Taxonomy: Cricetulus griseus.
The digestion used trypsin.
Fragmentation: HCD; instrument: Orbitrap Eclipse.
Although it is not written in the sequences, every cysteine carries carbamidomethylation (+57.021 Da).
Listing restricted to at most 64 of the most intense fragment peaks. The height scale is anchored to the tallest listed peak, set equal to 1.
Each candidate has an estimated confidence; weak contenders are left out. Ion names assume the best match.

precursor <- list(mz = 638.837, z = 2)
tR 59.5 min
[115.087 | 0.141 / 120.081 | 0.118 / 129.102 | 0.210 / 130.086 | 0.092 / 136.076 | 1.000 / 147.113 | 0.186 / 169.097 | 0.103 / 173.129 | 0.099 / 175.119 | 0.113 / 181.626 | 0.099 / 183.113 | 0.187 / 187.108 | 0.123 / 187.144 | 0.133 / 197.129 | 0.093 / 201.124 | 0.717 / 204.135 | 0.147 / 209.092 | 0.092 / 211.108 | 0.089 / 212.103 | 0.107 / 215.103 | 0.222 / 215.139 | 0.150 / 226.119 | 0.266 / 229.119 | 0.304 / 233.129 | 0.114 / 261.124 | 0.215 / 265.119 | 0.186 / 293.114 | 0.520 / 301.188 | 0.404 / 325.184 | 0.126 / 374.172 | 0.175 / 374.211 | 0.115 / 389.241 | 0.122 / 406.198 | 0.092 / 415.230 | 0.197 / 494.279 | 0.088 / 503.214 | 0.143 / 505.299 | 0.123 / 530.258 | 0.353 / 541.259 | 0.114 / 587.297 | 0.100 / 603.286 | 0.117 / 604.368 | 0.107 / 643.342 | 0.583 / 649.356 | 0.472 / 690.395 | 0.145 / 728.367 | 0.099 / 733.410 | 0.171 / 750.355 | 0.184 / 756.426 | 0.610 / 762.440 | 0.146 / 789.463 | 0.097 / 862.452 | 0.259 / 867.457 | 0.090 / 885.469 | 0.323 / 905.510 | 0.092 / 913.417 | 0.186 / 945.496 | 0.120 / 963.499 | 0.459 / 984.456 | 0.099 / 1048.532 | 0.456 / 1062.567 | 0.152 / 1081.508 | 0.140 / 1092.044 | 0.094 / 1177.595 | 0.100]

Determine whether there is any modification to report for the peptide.
No.

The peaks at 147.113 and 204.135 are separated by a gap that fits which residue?
The interval measures 57.022 and matches glycine (G), residue mass 57.021.

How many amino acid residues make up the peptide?
A total of 12 residues.

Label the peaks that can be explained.
y1-H2O 129.102
y1-NH3 130.086
y1 147.113
a2 187.108
y2 204.135
b2 215.103
y5 505.299
y6 604.368
y7 733.410
y8 862.452
y9-H2O 945.496
y9 963.499
y10 1062.567
y11 1177.595

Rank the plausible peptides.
{"VDVTEEVSTLGK": 0.99}

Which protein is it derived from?
Proliferation marker protein Ki-67 isoform X4 (Mki67, A0A9J7JL39), residues 1641 to 1652; number of other genes with the same peptide: 2.

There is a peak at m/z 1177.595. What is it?
For m/z 1177.595, the assignment is y11: the last 11 residues (DVTEEVSTLGK), charge 1+.